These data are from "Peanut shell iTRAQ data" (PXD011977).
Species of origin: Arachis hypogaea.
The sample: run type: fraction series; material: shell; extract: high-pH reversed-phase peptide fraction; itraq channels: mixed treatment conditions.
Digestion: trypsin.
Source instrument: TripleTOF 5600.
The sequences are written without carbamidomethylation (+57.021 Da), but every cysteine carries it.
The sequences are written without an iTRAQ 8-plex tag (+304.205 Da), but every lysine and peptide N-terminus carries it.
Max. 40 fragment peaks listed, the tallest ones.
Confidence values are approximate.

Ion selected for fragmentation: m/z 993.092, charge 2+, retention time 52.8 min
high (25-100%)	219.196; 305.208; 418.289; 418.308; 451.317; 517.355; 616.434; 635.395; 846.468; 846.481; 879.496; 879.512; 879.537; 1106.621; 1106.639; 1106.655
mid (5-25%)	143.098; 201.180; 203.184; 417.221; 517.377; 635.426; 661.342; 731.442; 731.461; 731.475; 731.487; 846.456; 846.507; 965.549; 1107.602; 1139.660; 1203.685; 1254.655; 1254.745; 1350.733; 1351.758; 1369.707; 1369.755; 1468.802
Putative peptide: LVVDDFLPFPSK (99%)
Mods: only the fixed ones
Calculated monoisotopic mass: 1984.1495 Da
Interpreted peaks: 635.395 y3; 418.289 b1; 517.355 b2; 1106.639 b7; 879.512 y5; 451.317 y1; 616.434 b3; 846.481 b5; 305.208 intact tag; 731.461 b4; 1468.802 y10; 1139.660 y7; 1369.707 y9; 1350.733 b9; 1203.685 b8